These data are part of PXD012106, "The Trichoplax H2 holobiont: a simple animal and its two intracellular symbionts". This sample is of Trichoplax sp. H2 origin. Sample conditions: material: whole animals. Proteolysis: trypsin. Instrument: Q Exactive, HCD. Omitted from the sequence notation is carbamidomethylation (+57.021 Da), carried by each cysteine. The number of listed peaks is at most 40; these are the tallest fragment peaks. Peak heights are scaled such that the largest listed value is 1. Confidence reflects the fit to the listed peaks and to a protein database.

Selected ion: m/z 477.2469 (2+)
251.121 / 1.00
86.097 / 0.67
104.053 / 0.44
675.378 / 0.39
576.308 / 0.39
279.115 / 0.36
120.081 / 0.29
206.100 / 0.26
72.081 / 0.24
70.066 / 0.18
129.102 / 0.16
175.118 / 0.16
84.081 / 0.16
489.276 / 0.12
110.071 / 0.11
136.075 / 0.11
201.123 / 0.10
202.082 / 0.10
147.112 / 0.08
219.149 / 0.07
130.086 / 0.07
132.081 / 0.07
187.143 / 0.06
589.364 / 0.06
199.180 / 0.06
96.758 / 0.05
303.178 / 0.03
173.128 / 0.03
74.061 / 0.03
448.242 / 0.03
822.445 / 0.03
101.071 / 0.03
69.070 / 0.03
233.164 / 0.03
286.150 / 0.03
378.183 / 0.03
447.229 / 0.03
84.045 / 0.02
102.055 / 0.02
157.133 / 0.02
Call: MFVSSVQR
Chance of being right: 99%
Monoisotopic mass: 952.4800 Da | Precursor mass error: -0.8 ppm | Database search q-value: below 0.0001 | Measured neutral mass: 952.479 Da
Annotation: 175.118: y_1; 303.178: y_2; 489.276: y_4; 576.308: y_5; 675.378: y_6; 822.445: y_7; 279.115: b_2; 378.183: b_3; 286.150: y_2-17; 251.121: a_2; 72.081: imm. V; 84.045: imm. Q-17; 101.071: imm. Q; 104.053: imm. M; 120.081: imm. F